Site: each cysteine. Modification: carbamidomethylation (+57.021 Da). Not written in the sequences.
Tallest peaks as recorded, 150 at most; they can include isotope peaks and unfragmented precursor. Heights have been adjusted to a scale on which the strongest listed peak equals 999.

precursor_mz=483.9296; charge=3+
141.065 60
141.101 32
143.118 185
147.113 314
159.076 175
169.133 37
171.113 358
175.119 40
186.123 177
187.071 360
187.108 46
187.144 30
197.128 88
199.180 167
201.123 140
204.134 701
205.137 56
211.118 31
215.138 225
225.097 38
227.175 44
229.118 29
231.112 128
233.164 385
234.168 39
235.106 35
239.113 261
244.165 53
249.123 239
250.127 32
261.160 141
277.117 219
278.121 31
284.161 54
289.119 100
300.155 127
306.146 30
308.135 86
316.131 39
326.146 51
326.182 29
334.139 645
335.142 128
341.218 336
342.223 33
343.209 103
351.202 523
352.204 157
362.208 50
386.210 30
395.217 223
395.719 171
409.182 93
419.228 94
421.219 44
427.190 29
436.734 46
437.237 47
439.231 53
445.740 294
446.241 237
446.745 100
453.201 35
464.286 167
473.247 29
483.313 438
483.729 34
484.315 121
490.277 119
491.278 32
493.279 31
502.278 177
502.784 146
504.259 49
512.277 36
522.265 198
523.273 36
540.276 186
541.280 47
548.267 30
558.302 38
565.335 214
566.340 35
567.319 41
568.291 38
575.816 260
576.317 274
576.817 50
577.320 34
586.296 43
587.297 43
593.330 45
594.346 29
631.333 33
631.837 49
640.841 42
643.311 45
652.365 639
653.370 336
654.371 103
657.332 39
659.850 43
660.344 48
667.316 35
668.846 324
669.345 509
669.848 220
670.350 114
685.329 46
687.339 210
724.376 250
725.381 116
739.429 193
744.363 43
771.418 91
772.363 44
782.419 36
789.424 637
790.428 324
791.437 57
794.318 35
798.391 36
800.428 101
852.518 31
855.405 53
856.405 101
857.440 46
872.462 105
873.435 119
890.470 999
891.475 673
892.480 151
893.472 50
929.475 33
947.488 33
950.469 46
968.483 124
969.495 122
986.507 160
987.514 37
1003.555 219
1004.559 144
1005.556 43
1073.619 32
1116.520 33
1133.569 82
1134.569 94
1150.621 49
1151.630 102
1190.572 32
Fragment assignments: a2 143.12, y1 147.11, internal GE-CO 159.08, b2 171.11, y2-H2O 186.12, internal GE 187.07, y2-NH3 187.11, internal IT-CO 187.14, internal IT-H2O 197.13, y2 204.13, y2 isotope 205.14, internal TH-CO 211.12, internal IT 215.14, internal HS 225.10, internal FI-CO 233.16, internal FI-CO isotope 234.17, internal TH 239.11, internal EF-CO 249.12, internal EF-CO isotope 250.13, internal FI 261.16, internal EF 277.12, internal EF isotope 278.12, b3 300.16, internal THS-H2O 308.14, internal GEF-H2O 316.13, internal THS 326.15, internal GEF 334.14, internal GEF isotope 335.14, y3 351.20, y3 isotope 352.20, internal FIT 362.21, y7-H2O(2+) 386.21, y7(2+) 395.22, y7(2+) isotope 395.72, internal TLFG 419.23, internal THST 427.19, y8-H2O(2+) 436.73, y8-H2O(2+) isotope 437.24, internal ITHS 439.23, y8(2+) 445.74, y8(2+) isotope 446.24, y8(2+) 2nd isotope 446.75, y4 464.29, y9-H2O(2+) 493.28, y9(2+) 502.28, y9(2+) isotope 502.78, y5 565.34, y5 isotope 566.34, y10(2+) 575.82, y10(2+) isotope 576.32, y10(2+) 2nd isotope 576.82, y10(2+) 3rd isotope 577.32, y11-H2O(2+) 631.33, y11-H2O(2+) isotope 631.84, y6 652.37, y6 isotope 653.37, y6 2nd isotope 654.37, y12(2+) 668.85, y12(2+) isotope 669.35, y12(2+) 2nd isotope 669.85, y12(2+) 3rd isotope 670.35, y7-H2O 771.42, y7 789.42, y7 isotope 790.43, y7 2nd isotope 791.44, y8-H2O 872.46, y8 890.47, y8 isotope 891.48, y8 2nd isotope 892.48, b9-H2O 968.48, y9 1003.56, y9 isotope 1004.56, y9 2nd isotope 1005.56, y10 1150.62
Top candidate: LGEFITHSTLFGK (0.99)
PTMs: none
Formula: C68H104N16O19
Share of listed intensity explained: 71%
Backbone bonds with an ion: 12 of 12
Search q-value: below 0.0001
From protein: Type 2 DNA topoisomerase 6 subunit B (top6B, Q6MJB6)
Species: Bdellovibrio bacteriovorus
Order taken from the database: none

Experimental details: Recorded for this sample: organism: Bdellovibrio bacteriovorus; material: cells; extract: whole cell extract; method: Q Exactive, HCD, 120 min gradient. Digestion enzyme: trypsin. Fragmentation was carried out by HCD.